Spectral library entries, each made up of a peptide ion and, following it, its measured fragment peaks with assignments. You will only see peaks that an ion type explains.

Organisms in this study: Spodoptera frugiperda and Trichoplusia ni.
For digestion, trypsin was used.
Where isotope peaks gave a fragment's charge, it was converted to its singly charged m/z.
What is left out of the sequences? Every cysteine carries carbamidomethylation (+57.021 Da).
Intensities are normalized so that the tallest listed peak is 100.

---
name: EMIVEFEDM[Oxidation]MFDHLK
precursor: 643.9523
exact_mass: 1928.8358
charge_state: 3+
mz: [120.081,233.096,147.113,110.072,129.102,261.091,397.255,130.086,988.458,659.351,342.202,790.391,260.198,1117.504,512.286,356.167]
ab: [100,37,35,33,27,23,22,19,18,18,17,16,14,12,12,11]
ion: ["immonium F","a2+","y1+","immonium H","y1-H2O+","b2+","y3+","y1-NH3+","y8-CH4SO+","y5+","int(IVE)","y6+","y2+","y9-CH4SO+","y4+","b3-H2O+"]
Match confidence: probable

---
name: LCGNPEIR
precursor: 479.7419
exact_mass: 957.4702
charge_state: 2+
mz: [685.361,514.298,845.390,288.202,175.119,274.122,497.271,133.043,227.102,332.102,628.339,246.127,218.059,828.365,158.092,271.176,398.166,611.315]
ab: [100,55,54,42,35,15,14,12,11,11,11,10,8,8,6,6,4,4]
ion: ["y6+","y4+","y7+","y2+","y1+","b2+","y4-NH3+","immonium C(cam)","int(PE)","int(CGN)","y5+","a2+","int(CG)","y7-NH3+","y1-NH3+","y2-NH3+","int(GNPE)","y5-NH3+"]
Match confidence: confident